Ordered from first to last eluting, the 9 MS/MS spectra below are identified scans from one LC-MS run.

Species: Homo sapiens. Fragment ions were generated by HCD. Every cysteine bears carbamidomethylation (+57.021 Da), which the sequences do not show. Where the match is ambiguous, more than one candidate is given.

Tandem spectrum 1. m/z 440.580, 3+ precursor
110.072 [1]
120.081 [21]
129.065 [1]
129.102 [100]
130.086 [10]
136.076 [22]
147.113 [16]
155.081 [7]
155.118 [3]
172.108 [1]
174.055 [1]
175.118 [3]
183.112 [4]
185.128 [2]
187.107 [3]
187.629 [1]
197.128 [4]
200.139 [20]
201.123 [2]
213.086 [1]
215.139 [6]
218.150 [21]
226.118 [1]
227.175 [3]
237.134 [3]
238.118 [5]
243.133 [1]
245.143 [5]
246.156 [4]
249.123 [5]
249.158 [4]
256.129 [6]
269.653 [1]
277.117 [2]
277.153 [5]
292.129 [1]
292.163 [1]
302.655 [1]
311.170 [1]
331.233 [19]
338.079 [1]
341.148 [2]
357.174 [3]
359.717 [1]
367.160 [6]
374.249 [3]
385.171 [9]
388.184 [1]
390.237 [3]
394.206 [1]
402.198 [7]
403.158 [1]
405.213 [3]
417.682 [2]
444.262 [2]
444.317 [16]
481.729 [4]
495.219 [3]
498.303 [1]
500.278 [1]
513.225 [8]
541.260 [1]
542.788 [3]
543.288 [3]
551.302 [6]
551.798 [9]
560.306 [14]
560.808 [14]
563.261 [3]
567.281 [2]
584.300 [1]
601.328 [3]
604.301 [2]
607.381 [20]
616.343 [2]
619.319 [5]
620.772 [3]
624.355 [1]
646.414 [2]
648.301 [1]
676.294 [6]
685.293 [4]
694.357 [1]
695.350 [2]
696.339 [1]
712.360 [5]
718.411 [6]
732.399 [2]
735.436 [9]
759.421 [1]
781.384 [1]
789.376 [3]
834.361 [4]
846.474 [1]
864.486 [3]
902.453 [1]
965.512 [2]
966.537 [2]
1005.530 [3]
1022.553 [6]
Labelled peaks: y1 +K 147.113, y2 +A 218.150, y3 +L 331.233, y4 +L 444.317, y5 +Y 607.381, y6 +Q 735.436, y7 +E 864.486, y9 +GT 1022.553, y10²⁺ +P 560.306, y11²⁺ +K 624.355, b2 +AK 200.139, b6 584.300, b7 +Q 712.360, b10²⁺ +YLL 551.302, y1-H2O 129.102, y1-NH3 130.086, y2-NH3 201.123, y6-NH3 718.411, y7-H2O 846.474, y9-NH3 1005.530, y10-NH3²⁺ 551.798, b2-NH3 183.112, b6-NH3 567.281, b7-H2O 694.357, b10-NH3²⁺ 542.788, int PGT-H2O 238.118, int PGT 256.129, int PGTE 385.171, int YLL 390.237, int QYL 405.213, int PGTEQY 676.294, imm(Y) 136.076, b10-NH3²⁺ 13C 543.288, y10²⁺ 13C 560.808
Likeliest peptide: AKPGTEQYLLAK selected as M+1 [fairly confident, 90%]
Molecular formula: C60H99N15O18; Neutral mass: 1318.718 Da (M+1 peak)

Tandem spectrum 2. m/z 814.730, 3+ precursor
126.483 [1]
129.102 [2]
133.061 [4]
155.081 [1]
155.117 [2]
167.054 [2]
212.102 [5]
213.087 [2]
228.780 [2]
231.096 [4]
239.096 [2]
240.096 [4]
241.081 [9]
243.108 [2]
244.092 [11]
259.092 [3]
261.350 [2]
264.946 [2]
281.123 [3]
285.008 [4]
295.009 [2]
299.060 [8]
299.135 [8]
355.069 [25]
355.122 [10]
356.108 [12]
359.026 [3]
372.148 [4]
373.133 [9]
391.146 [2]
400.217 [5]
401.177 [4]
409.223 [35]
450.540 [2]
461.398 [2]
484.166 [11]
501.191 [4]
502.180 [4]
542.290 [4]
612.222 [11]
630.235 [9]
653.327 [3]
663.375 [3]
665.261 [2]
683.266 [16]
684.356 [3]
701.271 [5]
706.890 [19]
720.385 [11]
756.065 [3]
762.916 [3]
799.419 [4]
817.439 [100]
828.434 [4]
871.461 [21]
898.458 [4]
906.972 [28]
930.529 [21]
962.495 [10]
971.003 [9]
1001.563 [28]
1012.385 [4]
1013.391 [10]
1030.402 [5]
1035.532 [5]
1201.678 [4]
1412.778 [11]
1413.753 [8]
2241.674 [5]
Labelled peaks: y6 663.375, y7 +G 720.385, y8 +P 817.439, y8²⁺ 409.223, y9 +L 930.529, y10 +A 1001.563, y12 +SI 1201.678, y14 +PN 1412.778, y14²⁺ 706.890, y17²⁺ +SNQ 871.461, y18²⁺ +A 906.972, y19²⁺ +Q 971.003, b2 +EE 259.092, b4 +DQ 502.180, b5 +Q 630.235, b6 +A 701.271, b9 +SNQ 1030.402, y8-H2O²⁺ 400.217, y18-NH3²⁺ 898.458, y19-NH3²⁺ 962.495, b2-H2O 241.081, b3-H2O 356.108, b4-H2O 484.166, b5-H2O 612.222, b6-H2O 683.266, b9-H2O 1012.385, b9-NH3 1013.391, a2 231.096, int PG 155.081, int PN 212.102, int NQ 243.108, int DQ 244.092, int PNS-H2O 281.123, int PNS 299.135, int EDQ-H2O 355.122, int DQQ 372.148, int EDQ 373.133, int QASN 401.177, int EDQQ 501.191, int PGTSAK 542.290
Likeliest peptide: EEDQQASNQPNSIALPGTSAKRT [fairly confident, 90%]
Molecular formula: C99H164N32O40; Neutral mass: 2441.168 Da

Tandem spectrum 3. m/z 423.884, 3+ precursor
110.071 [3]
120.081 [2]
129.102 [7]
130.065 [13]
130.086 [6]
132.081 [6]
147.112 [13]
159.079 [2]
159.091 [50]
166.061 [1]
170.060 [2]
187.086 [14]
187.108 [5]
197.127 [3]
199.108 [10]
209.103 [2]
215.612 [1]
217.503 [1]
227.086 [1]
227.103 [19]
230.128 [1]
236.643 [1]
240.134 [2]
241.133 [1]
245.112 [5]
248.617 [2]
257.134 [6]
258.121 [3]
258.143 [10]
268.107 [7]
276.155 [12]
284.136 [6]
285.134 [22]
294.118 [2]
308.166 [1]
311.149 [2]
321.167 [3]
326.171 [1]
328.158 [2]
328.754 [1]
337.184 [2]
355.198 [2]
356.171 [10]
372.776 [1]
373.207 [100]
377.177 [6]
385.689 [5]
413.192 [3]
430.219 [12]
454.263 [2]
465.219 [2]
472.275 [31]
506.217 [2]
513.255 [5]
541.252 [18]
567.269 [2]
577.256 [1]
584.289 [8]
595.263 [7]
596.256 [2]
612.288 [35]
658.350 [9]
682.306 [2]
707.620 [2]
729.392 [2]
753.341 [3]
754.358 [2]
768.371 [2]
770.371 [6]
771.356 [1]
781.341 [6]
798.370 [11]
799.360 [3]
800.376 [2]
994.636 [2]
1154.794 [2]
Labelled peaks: y1 +K 147.112, y2 +E 276.155, y3 +P 373.207, y3²⁺ 187.108, y4 +V 472.275, y4²⁺ 236.643, y5 +W 658.350, y6 +A 729.392, b2 +FH 285.134, b3 +A 356.171, b4 +G 413.192, b5 +Q 541.252, b6 +A 612.288, b7 +W 798.370, y1-H2O 129.102, y1-NH3 130.086, y2-H2O 258.143, y3-H2O 355.198, y4-H2O 454.263, y5-NH3²⁺ 321.167, b6-NH3 595.263, b7-NH3 781.341, a5 513.255, a6 584.289, a7 770.371, int VP 197.127, int PE-CO 199.108, int HA 209.103, int PE 227.103, int AW-CO 230.128, int AW 258.121, int VPE 326.171, imm(H) 110.071, imm(F) 120.081, imm(W) 159.091
Likeliest peptide: FHAGQAWVPEK [confident, 99%]
Molecular formula: C60H84N16O15; Neutral mass: 1268.630 Da

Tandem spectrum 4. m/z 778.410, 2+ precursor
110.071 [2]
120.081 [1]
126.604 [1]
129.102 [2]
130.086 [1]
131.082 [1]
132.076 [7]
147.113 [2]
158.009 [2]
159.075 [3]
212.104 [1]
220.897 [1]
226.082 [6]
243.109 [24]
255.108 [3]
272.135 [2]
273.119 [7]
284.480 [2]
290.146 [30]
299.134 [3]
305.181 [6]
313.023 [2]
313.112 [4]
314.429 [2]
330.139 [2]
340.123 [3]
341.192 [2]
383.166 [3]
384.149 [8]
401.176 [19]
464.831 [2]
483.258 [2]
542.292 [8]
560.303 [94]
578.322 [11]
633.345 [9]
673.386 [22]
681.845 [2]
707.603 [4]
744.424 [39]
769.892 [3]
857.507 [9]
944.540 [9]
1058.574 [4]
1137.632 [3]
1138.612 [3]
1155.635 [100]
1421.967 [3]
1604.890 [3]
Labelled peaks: y1 +K 147.113, y3 +SA 305.181, y6 +PGT 560.303, y7 +L 673.386, y8 +A 744.424, y9 +I 857.507, y10 +S 944.540, y11 +N 1058.574, y12 +P 1155.635, y12²⁺ 578.322, b2 +AS 159.075, b3 +N 273.119, b4 +Q 401.176, y1-H2O 129.102, y1-NH3 130.086, y6-H2O 542.292, y12-H2O 1137.632, y12-NH3 1138.612, y13-H2O²⁺ 633.345, b3-H2O 255.108, b4-H2O 383.166, b4-NH3 384.149, a2 131.082, prec-NH3²⁺ 769.892, int PN 212.104, int NQ 243.109, int PNS 299.134, int SNQ 330.139, int PNSIA 483.258
Likeliest peptide: ASNQPNSIALPGTSAK [confident, 99%]
Molecular formula: C65H110N20O24; Neutral mass: 1554.805 Da

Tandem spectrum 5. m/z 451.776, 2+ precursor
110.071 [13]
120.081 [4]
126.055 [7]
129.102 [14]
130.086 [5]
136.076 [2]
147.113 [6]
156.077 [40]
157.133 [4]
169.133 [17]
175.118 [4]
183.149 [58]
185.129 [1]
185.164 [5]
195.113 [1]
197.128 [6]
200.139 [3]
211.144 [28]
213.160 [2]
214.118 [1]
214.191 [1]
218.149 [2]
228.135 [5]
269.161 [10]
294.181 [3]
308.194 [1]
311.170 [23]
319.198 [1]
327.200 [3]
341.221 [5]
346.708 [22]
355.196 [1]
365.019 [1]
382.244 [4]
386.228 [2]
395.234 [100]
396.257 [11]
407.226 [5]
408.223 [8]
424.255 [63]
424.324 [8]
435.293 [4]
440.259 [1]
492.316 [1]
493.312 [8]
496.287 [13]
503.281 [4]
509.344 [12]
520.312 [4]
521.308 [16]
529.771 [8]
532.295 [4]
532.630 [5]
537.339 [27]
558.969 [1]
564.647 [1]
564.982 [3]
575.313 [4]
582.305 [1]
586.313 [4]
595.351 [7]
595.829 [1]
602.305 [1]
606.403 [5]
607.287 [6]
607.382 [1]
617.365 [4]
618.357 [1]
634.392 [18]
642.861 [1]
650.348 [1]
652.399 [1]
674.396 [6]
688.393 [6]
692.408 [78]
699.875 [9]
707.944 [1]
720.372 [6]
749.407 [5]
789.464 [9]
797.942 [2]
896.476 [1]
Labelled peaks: y1 +H 156.077, y2 +I 269.161, y3 +L 382.244, y4 +N 496.287, y5 +V 595.351, y6 +P 692.408, y6²⁺ 346.708, y7 +P 789.464, y7²⁺ 395.234, b2 +LP 211.144, b3 +P 308.194, b5 +VN 521.308, b6 +L 634.392, b6-NH3 617.365, a2 183.149, a5 493.312, int PV-CO 169.133, int PP 195.113, int PV 197.128, int NL-CO 200.139, int VN 214.118, int NL 228.135, int PPV 294.181, int PVN 311.170, int VNL 327.200, int PPVN 408.223, int PVNL 424.255, int PVNLI 537.339, imm(H) 110.071
Likeliest peptide: LPPVNLIH [confident, 99%]
Molecular formula: C43H71N11O10; Neutral mass: 901.537 Da

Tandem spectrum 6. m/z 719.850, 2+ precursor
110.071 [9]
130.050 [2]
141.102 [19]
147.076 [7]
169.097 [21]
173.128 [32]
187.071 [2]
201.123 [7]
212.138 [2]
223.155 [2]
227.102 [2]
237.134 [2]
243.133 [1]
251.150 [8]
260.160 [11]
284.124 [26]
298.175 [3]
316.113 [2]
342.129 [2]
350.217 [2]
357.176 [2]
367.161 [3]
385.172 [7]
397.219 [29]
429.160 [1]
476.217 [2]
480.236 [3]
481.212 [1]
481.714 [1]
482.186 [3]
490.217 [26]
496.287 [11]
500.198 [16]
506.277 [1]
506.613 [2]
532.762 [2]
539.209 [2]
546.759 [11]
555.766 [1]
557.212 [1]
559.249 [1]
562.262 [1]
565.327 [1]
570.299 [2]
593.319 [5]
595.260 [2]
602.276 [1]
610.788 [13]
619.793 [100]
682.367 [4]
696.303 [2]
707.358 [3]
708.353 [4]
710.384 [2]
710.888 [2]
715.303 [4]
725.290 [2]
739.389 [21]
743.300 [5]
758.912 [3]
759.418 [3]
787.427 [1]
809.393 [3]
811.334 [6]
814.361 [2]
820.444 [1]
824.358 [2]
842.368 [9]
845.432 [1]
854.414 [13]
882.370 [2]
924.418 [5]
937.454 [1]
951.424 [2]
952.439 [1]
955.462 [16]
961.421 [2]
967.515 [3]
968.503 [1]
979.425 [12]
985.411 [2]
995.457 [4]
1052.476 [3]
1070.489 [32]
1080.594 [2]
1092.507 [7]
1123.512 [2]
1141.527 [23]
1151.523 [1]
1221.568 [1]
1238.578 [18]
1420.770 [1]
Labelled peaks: y1 +Q 147.076, y2 +L 260.160, y3 +H 397.219, y4 +V 496.287, y5 +W 682.367, y6 +G 739.389, y7 +D 854.414, y8 +T 955.462, y9 +D 1070.489, y10 +A 1141.527, y11 +P 1238.578, y11²⁺ 619.793, b2 +SL 201.123, b3 +P 298.175, y1-NH3 130.050, y2-NH3 243.133, y8-H2O 937.454, y9-H2O 1052.476, y10-H2O 1123.512, y10-H2O²⁺ 562.262, y11-H2O²⁺ 610.788, a2 173.128, int PA-CO 141.102, int PA 169.097, int AD 187.071, int HL-CO 223.155, int VH 237.134, int HL 251.150, int PAD 284.124, int VHL 350.217, int PADT 385.172, int GWVH 480.236, int PADTD 500.198, imm(H) 110.071
Likeliest peptide: SLPADTDGWVHLQ [confident, 99%]
Molecular formula: C64H95N17O21; Neutral mass: 1437.685 Da

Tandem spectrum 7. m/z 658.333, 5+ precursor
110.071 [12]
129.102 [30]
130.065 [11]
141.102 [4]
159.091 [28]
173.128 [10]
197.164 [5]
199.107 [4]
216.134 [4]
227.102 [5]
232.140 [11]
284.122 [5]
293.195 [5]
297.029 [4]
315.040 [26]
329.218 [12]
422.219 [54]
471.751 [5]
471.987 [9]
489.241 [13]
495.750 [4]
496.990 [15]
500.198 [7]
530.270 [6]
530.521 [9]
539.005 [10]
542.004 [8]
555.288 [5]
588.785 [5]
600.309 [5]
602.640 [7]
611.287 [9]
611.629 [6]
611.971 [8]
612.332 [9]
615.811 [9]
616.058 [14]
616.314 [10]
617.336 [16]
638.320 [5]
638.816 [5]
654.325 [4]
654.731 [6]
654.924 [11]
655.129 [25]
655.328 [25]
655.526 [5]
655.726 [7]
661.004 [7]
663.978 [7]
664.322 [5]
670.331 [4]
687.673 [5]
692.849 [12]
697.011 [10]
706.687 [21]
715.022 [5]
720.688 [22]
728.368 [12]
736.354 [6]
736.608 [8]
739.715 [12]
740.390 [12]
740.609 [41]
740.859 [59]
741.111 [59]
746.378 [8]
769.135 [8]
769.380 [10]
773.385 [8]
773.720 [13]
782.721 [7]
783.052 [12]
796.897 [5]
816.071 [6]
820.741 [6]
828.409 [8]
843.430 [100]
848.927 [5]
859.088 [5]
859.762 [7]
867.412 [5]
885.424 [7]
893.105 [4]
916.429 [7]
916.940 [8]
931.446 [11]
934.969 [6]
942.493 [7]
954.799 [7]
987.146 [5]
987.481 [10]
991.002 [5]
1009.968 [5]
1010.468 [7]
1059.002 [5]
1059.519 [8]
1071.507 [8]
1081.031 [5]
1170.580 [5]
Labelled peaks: y2 +GR 232.140, y4 +QE 489.241, y5 +K 617.336, y6 +E 746.378, y7 +P 843.430, y7²⁺ 422.219, y8 +V 942.493, y8²⁺ 471.751, y10²⁺ +AW 600.309, y12²⁺ +GQ 692.849, y13²⁺ +A 728.368, y14²⁺ +H 796.897, y17²⁺ +LQF 991.002, y17³⁺ 661.004, y18²⁺ +H 1059.519, y18³⁺ 706.687, y19³⁺ +V 739.715, y21³⁺ +GW 820.741, y22³⁺ +D 859.088, y25³⁺ +ADT 954.799, y26³⁺ +P 987.146, b2 +KS 216.134, b3 +L 329.218, b6 +PAD 612.332, b8 +TD 828.409, b9 +G 885.424, b10 +W 1071.507, b11 +V 1170.580, b12²⁺ +H 654.325, b19³⁺ 697.011, b20³⁺ +A 720.688, b21³⁺ +W 782.721, y11-H2O²⁺ 655.328, b2-NH3 199.107, b9-H2O 867.412, prec-H2O⁵⁺ 654.731, prec-NH3⁵⁺ 654.924, int PE 227.102, int PAD 284.122, int PADTD 500.198, imm(H) 110.071, imm(W) 159.091, prec-NH3⁵⁺ 13C 655.129, b21³⁺ 13C 783.052, y26³⁺ 13C 987.481
Likeliest peptide: KSLPADTDGWVHLQFHAGQAWVPEKQEGR [confident, 99%]
Molecular formula: C148H219N43O43; Neutral mass: 3286.629 Da

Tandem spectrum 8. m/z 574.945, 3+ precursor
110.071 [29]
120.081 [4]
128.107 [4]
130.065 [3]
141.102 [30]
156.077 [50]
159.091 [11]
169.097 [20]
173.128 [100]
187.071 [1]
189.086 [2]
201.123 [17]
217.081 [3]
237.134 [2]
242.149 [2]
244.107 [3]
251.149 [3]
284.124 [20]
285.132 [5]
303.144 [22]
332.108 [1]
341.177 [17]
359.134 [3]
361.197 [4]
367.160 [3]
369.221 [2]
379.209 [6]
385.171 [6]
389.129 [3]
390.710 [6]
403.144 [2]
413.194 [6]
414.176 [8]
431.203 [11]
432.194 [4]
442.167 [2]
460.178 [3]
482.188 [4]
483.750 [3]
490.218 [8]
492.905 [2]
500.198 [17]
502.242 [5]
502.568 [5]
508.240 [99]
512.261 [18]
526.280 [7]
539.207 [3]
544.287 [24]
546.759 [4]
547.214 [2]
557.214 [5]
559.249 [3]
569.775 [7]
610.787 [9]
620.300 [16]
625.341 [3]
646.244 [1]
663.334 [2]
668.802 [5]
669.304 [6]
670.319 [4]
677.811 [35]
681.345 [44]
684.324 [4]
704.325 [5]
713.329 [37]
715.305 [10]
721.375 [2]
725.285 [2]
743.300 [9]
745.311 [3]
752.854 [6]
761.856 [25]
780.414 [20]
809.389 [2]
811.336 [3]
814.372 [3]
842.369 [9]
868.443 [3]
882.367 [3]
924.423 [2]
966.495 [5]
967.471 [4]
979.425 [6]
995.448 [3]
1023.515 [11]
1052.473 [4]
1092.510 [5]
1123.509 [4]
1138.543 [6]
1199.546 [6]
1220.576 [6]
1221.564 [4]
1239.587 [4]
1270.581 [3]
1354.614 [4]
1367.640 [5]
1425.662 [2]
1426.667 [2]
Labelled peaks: y1 +H 156.077, y2 +F 303.144, y3 +Q 431.203, y4 +L 544.287, y5 +H 681.345, y5²⁺ 341.177, y6 +V 780.414, y6²⁺ 390.710, y7 +W 966.495, y7²⁺ 483.750, y8 +G 1023.515, y8²⁺ 512.261, y9 +D 1138.543, y9²⁺ 569.775, y10 +T 1239.587, y10²⁺ 620.300, y11 +D 1354.614, y11²⁺ 677.811, y12 +A 1425.662, y12²⁺ 713.329, y13²⁺ +P 761.856, y13³⁺ 508.240, b2 +SL 201.123, y3-H2O 413.194, y3-NH3 414.176, y4-H2O 526.280, y11-H2O²⁺ 668.802, y11-NH3²⁺ 669.304, y12-H2O²⁺ 704.325, y13-H2O²⁺ 752.854, y14-H2O²⁺ 809.389, a2 173.128, int PA-CO 141.102, int PA 169.097, int AD 187.071, int DT-CO 189.086, int DT 217.081, int VH 237.134, int LQ 242.149, int GW 244.107, int HL 251.149, int PAD 284.124, int DTD 332.108, int DGW 359.134, int HLQ 379.209, int PADT 385.171, int DTDG 389.129, int ADTD 403.144, int PADTD 500.198, imm(H) 110.071, imm(F) 120.081, imm(W) 159.091, y12 13C 1426.667
Likeliest peptide: SLPADTDGWVHLQFH [confident, 99%]
Molecular formula: C79H111N21O23; Neutral mass: 1721.813 Da

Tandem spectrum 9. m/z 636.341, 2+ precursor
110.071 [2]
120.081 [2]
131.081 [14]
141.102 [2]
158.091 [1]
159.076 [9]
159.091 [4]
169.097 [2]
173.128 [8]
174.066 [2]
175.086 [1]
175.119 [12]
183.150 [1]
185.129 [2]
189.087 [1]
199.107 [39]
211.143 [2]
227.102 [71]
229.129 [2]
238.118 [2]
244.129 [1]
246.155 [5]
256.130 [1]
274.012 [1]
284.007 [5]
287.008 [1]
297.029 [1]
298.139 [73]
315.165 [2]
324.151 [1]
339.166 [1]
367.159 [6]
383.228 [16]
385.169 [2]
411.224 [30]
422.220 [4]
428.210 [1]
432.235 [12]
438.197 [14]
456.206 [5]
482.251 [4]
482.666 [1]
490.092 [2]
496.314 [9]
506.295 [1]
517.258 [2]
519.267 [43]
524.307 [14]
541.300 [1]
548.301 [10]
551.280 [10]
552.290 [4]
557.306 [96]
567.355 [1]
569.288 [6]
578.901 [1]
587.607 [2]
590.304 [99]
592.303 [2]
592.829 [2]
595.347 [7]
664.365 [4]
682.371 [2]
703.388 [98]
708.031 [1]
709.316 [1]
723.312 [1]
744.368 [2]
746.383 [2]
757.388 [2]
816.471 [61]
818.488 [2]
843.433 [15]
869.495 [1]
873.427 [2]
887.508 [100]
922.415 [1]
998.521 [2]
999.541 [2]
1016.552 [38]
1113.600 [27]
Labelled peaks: y1 +R 175.119, y2 +A 246.155, y3 +W 432.235, y4 +S 519.267, y5 +A 590.304, y6 +L 703.388, y7 +L 816.471, y8 +A 887.508, y9 +E 1016.552, y10 +P 1113.600, y10²⁺ 557.306, y11²⁺ +A 592.829, b2 +SA 159.076, b3 +P 256.130, b4 +E 385.169, b5 +A 456.206, b6 +L 569.288, b7 +L 682.371, y1-NH3 158.091, y2-NH3 229.129, y8-H2O 869.495, y10-H2O²⁺ 548.301, b3-H2O 238.118, b4-H2O 367.159, b5-H2O 438.197, b6-H2O 551.280, b7-H2O 664.365, a2 131.081, a5 428.210, a6 541.300, int AP-CO 141.102, int AP 169.097, int AL 185.129, int PE-CO 199.107, int PE 227.102, int APE 298.139, int PEAL 411.224, int PEALL 524.307, int PEALLA 595.347, imm(W) 159.091
Likeliest peptide: SAPEALLASWAR [confident, 99%]
Molecular formula: C57H90N16O17; Neutral mass: 1270.667 Da